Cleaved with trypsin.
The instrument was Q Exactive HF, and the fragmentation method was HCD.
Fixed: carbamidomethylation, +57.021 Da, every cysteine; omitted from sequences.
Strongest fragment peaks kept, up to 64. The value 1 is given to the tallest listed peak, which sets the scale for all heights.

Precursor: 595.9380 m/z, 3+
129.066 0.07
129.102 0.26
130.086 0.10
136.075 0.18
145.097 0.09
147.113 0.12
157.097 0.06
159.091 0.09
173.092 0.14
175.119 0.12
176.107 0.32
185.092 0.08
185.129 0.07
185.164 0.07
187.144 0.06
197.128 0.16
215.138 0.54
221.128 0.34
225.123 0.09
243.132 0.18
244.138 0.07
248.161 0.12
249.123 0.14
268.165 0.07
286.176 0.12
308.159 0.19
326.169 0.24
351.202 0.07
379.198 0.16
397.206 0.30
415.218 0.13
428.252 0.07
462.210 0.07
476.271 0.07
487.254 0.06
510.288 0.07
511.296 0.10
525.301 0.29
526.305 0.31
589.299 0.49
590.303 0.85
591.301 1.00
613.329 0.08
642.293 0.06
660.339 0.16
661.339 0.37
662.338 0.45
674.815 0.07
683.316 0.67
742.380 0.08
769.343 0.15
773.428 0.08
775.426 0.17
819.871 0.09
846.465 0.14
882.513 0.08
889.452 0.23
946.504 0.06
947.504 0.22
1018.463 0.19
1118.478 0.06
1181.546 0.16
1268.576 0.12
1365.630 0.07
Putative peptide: FTGDPSYEFEHVETK
ID confidence: 0.99
Modifications: none | Molecular formula: C81H112N18O28 | Theoretical neutral mass: 1784.7893 Da | Precursor error: +1.6 ppm | Backbone bonds with an ion: 9 of 14 | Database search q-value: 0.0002 | Measured neutral mass: 1784.792 Da
Ions assigned: y1-H2O at 129.102; y1-NH3 at 130.086; immonium Y at 136.075; y1 at 147.113; a2 at 221.128; y2 at 248.161; b2 at 249.123; y4 at 476.271; y5 at 613.329; y11 2+ at 683.316; y13 2+ at 769.343; y14 2+ at 819.871; y9 at 1181.546; y10 at 1268.576; y11 at 1365.630